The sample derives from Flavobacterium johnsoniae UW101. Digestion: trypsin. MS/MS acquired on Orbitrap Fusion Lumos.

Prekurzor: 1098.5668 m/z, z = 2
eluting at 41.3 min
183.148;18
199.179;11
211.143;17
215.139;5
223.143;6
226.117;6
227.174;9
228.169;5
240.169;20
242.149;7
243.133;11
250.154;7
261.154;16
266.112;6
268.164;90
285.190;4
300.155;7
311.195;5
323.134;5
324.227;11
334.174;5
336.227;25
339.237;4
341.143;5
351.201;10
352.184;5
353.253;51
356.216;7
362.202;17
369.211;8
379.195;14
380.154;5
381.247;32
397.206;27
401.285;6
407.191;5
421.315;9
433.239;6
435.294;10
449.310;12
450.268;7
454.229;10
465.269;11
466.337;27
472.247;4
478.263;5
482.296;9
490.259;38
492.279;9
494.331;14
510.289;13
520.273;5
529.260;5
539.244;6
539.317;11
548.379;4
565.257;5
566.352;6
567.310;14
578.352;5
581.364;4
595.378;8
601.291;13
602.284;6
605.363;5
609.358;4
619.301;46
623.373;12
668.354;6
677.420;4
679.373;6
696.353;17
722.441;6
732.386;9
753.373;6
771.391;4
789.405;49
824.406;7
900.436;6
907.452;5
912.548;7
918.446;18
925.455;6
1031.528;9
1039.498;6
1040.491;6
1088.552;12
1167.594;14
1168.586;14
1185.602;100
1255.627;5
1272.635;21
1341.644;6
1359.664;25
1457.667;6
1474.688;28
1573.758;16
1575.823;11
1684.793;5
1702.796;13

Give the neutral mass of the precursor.
2195.119 Da; that is (m/z − 1.00728) times 2.

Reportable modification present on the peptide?
Yes, as follows: deamidation on N8.

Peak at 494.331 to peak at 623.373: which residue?
The difference is 129.042, which corresponds to glutamate (E), residue mass 129.043.

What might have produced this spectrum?
GPLLLEVN(+0.98)SSPGLEGIEGATNK
Reliability: 99%

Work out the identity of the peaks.
- 1185.602: y12
- 268.164: b3
- 353.253: a4
- 789.405: y8
- 619.301: y6
- 490.259: y5
- 381.247: b4
- 1474.688: y15
- 466.337: a5
- 397.206: internal-PGLE
- 1359.664: y14
- 1272.635: y13
- 240.169: a3
- 918.446: y9
- 183.148: internal-PL-CO
- 362.202: y3
- 211.143: internal-PL
- 1573.758: y16
- 261.154: y2
- 494.331: b5
- 1168.586: y12-NH3
- 567.310: internal-PGLEGI
- 1167.594: y12-H2O
- 1702.796: y17
- 601.291: y6-H2O
- 623.373: b6
- 1088.552: y11
- 199.179: internal-LL-CO
- 243.133: internal-LE
- 324.227: internal-PLL
- 454.229: internal-PGLEG
- 227.174: internal-LL
- 732.386: y7
- 1031.528: y10
- 595.378: a6
- 250.154: b3-H2O
- 300.155: internal-GLE
- 356.216: internal-LLE
- 566.352: internal-PLLLE
- 433.239: y4
- 900.436: y9-H2O
- 722.441: b7
- 1457.667: y15-NH3
- 1684.793: y17-H2O
- 605.363: b6-H2O
- 215.139: internal-LE-CO
- 771.391: y8-H2O
- 472.247: y5-H2O

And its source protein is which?
Probable alpha-L-glutamate ligase (Fjoh_2582, A5FGR6), residues 418 to 439.

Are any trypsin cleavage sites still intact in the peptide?
No.

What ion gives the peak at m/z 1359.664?
m/z: 1359.664 | Ion: y14 | Description: the last 14 residues (SSPGLEGIEGATNK), charge 1+

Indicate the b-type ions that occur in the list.
b3, b4, b5, b6 and b7.